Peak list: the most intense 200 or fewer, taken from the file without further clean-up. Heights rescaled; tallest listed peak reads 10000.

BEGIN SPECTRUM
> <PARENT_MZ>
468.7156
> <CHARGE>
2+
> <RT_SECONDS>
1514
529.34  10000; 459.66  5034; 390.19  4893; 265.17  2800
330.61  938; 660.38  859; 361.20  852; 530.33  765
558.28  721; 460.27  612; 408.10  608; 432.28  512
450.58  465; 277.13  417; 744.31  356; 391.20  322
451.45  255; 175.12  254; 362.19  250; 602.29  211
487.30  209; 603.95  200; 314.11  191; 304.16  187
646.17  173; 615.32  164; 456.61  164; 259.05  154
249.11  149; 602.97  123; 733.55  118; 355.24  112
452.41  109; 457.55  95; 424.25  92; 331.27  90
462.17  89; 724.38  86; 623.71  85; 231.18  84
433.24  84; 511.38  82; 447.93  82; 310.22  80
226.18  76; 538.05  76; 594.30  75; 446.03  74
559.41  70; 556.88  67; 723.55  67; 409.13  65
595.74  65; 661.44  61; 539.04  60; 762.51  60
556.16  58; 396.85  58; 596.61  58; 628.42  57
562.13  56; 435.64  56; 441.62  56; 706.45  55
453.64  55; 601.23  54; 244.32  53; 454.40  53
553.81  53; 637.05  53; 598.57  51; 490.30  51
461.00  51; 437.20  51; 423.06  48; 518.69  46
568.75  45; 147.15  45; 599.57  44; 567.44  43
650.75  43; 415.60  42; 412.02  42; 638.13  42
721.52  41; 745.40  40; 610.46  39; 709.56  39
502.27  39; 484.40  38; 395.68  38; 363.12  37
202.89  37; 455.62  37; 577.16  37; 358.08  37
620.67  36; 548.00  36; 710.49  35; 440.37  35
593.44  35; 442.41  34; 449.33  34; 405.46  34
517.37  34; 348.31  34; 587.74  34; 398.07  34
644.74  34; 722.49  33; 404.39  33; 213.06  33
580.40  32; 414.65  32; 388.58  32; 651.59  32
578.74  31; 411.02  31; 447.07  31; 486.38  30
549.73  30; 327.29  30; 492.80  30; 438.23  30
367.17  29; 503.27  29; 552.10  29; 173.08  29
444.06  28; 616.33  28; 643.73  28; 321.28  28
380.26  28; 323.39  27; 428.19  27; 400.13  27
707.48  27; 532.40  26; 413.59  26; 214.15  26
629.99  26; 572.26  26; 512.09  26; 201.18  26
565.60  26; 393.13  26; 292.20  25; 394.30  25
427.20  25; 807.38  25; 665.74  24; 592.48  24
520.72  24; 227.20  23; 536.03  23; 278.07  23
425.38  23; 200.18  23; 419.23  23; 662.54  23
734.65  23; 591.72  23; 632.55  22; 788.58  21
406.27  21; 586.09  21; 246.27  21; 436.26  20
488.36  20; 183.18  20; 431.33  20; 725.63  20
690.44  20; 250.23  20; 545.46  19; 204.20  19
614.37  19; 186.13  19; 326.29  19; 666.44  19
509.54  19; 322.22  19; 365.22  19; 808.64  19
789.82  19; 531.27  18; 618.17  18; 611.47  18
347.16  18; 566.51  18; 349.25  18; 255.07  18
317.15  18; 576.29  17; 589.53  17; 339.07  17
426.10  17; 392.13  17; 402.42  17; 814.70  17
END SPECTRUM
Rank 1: EFMPAGER (prob. 99%)
Elemental formula: C40H61N11O13S
Error: -0.5 ppm
Intensity explained: 76%
Backbone bonds with an ion: 5 of 7
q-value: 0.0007
Measured neutral mass: 935.417 Da
Stretches of unproven order: E1-F2, G6-E7
Peak identities: [(529.34, "y5"), (459.66, "p-H2O 2+"), (390.19, "b3-H2O"), (265.17, "y5 2+"), (330.61, "y6 2+"), (660.38, "y6"), (361.20, "y3"), (530.33, "y5 iso1"), (558.28, "b5-H2O"), (408.10, "b3"), (432.28, "y4"), (277.13, "b2"), (744.31, "b7-H2O"), (391.20, "b3-H2O iso1"), (175.12, "y1"), (362.19, "y3 iso1"), (487.30, "b4-H2O"), (433.24, "y4 iso1"), (559.41, "b5-H2O iso1"), (409.13, "b3 iso1"), (661.44, "y6 iso1"), (745.40, "b7-H2O iso1"), (488.36, "b4-H2O iso1")]

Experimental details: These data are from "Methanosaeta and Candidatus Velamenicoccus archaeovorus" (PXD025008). Recorded for this sample: run type: fraction series; organism: Methanosaeta and Candidatus Velamenicoccus archaeovorus (enrichment culture); material: cells; medium: methanogenic medium with limonene as carbon source; fraction: gel slice 10. Enzyme: trypsin. Precursors were fragmented using CID; instrument: LTQ Orbitrap Velos. The fragment scans are low resolution (about ±0.5 m/z).